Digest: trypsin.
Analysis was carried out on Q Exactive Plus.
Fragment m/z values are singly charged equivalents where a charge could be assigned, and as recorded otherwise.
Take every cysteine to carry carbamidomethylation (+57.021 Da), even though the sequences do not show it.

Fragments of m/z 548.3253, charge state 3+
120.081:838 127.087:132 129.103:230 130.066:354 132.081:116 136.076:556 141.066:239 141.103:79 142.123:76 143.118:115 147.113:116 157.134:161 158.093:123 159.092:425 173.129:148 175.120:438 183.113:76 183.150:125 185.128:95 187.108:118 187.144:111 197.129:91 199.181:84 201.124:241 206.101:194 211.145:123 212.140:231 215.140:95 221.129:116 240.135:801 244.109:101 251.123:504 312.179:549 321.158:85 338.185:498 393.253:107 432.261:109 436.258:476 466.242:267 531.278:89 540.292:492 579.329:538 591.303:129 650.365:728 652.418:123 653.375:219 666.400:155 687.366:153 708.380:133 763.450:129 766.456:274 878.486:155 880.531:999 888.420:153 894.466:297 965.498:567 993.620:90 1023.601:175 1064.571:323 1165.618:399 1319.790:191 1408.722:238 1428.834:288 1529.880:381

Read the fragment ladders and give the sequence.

Charge 3+ and m/z 548.3253 put the neutral mass of the precursor at 1641.954 Da.

From a start of water plus a proton (19.018), the y ions read from the C-terminal end:
y1 175.120: +156.102 = R
y2 338.185: +163.065 = Y
y3 466.242: +128.057 = Q
y4 579.329: +113.087 = L/I
y5 650.365: +71.036 = A
y6 763.450: +113.085 = L/I
y7 878.486: +115.036 = D
y? 1428.834: +550.348 = an open gap
y? 1529.880: +101.046 = T
From the last y ion up to MH+: 113.08 = L/I

b-ion ladder, read starting at the N-terminus, from a single proton (1.007):
b2 215.140: +214.133 = tentatively L/I + T, order unknown
b? 652.418: +437.278 = an open gap
b? 880.531: +228.113 = tentatively D + L/I, or E + V, or M + P, order unknown
b? 993.620: +113.089 = L/I

Across the two ladders, b 652.418 to the complement of y 878.486: 113.06 = L/I

Reading, N- to C-terminus: LT<gap 437.278>LDLALQYR (unresolved stretches are given as masses). Leu and Ile weigh the same, so both are written L.

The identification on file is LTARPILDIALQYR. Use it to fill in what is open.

- ARPI: calculated 437.275, observed 437.278
The whole peptide comes to 1641.957 Da, against 1641.954 measured.

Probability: 0.99
Peaks accounted for:
- imm Y, 136.08
- y1-NH3, 158.09
- y1, 175.12
- a2, 187.14
- b2-H2O, 197.13
- b2, 215.14
- y2-NH3, 321.16
- y2, 338.19
- b8-NH3++, 432.26
- y3, 466.24
- y4, 579.33
- y5, 650.37
- b6, 652.42
- y6, 763.45
- y7, 878.49
- b8, 880.53
- b9, 993.62
- y12, 1428.83
- y13, 1529.88